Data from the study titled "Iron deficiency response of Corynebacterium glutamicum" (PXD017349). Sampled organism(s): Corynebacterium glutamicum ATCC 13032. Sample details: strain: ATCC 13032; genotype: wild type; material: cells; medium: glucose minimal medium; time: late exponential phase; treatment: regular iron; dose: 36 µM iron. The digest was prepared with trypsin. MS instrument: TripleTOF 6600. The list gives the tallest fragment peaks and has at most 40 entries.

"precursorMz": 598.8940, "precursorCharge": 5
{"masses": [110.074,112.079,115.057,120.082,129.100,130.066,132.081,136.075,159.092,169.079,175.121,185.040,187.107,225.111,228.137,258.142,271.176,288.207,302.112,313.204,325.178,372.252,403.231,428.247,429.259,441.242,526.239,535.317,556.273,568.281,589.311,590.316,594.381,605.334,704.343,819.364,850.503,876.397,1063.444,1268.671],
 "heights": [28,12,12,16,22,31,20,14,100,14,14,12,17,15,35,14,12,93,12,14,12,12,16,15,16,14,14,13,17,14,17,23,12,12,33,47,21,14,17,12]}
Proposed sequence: GGLLNKDVHSVHSNDLEGWLDDWDIR
P(correct): 90%
Monoisotopic mass: 2989.4318 Da; Precursor mass error: +0.6 ppm; Explained intensity: 46%; Cleavages seen: 7 of 25; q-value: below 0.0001; Neutral mass: 2989.434 Da; Stretches of unproven order: G1-L3, L4-L20
What each peak is:
- 175.12: y1
- 288.21: y2
- 403.23: y3
- 589.31: y4
- 704.34: y5
- 819.36: y6
- 228.14: b3
- 271.18: y2-NH3
- 110.07: imm. H
- 159.09: imm. W